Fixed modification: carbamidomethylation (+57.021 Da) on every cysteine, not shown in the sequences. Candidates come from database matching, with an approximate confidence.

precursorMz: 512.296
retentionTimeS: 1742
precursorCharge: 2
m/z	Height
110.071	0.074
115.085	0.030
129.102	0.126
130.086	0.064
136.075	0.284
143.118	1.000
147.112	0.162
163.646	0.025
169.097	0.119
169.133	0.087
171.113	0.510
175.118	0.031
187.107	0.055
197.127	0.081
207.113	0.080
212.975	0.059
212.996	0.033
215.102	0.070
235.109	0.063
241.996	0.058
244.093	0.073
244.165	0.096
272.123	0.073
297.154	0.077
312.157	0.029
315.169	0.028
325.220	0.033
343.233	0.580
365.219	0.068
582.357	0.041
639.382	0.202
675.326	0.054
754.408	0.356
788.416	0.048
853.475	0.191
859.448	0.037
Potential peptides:
1. AVVDGAPAPVK | 0.99
Backbone bonds with an ion: 6 of 10
Measured neutral mass: 1022.577 Da
Order not shown by the fragments: A1-V2, A6-A8, P9-V10
Ions assigned: 147.112 -> y_1 +K; 343.233 -> y_3 +PV; 582.357 -> y_6 +APA; 639.382 -> y_7 +G; 754.408 -> y_8 +D; 853.475 -> y_9 +V; 171.113 -> b_2 +AV; 129.102 -> y_1-H2O; 130.086 -> y_1-NH3; 325.220 -> y_3-H2O; 143.118 -> a_2; 169.097 -> int AP; 169.133 -> int PV-CO; 187.107 -> int VD-CO; 197.127 -> int PV; 215.102 -> int VD; 244.093 -> int DGA; 272.123 -> int VDG; 297.154 -> int GAPA; 365.219 -> int PAPV

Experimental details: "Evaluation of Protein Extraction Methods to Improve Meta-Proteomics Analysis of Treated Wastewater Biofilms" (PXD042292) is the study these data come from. The proteins had been digested by trypsin. Instrument: Q Exactive HF.